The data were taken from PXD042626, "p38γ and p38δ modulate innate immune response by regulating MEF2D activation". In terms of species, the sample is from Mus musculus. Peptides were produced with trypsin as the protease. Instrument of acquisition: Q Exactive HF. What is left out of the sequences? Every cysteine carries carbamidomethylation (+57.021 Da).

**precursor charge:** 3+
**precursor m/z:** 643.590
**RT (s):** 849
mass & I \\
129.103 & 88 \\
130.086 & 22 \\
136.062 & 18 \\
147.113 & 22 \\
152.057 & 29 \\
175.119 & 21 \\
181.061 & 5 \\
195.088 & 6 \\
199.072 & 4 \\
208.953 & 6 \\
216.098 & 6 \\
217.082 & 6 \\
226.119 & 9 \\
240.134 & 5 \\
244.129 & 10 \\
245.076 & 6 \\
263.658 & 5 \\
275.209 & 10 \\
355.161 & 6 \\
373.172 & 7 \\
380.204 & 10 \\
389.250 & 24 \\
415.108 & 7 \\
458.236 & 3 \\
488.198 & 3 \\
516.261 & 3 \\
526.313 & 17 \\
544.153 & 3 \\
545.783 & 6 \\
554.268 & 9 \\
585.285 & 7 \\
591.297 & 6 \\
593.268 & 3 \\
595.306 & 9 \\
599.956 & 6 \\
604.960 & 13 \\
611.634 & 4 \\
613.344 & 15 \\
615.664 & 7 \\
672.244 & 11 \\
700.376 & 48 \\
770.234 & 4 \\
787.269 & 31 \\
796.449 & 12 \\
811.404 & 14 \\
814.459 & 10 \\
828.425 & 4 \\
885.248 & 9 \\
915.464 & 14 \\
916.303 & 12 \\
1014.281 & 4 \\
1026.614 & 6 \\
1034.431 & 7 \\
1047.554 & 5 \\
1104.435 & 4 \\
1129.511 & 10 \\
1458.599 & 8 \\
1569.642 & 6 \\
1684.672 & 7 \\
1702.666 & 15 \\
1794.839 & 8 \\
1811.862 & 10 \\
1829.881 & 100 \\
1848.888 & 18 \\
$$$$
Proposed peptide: KDEDS[Phospho]DDESQSSHGGKK
ID confidence: 0.99
Modifications: phosphorylation on S5 | Chemical formula: C71H114N23O38P | Calculated monoisotopic mass: 1927.7433 Da | Cleavages seen: 13 of 16 | Taxon: Mus musculus | Observed mass: 1927.748 Da
Peak annotations:
129.103 → y_1-H2O
130.086 → y_1-NH3
147.113 → y_1
195.088 → int(HG)
199.072 → int(ES-H2O)
216.098 → int(SQ)
217.082 → int(ES)
226.119 → b_2-H2O
244.129 → b_2
245.076 → int(DE)
263.658 → y_5(2+)
275.209 → y_2
355.161 → b_3-H2O
373.172 → b_3
380.204 → int(HGGK)
389.250 → y_4
458.236 → y_9(2+)
488.198 → b_4
526.313 → y_5
613.344 → y_6
672.244 → b_6-H3PO4
700.376 → y_7
770.234 → b_6
787.269 → b_7-H3PO4
811.404 → y_8-NH3
828.425 → y_8
885.248 → b_7
915.464 → y_9
916.303 → b_8-H3PO4
1014.281 → b_8
1458.599 → y_14-H3PO4
1684.672 → b_16-H3PO4
1702.666 → y_16-H3PO4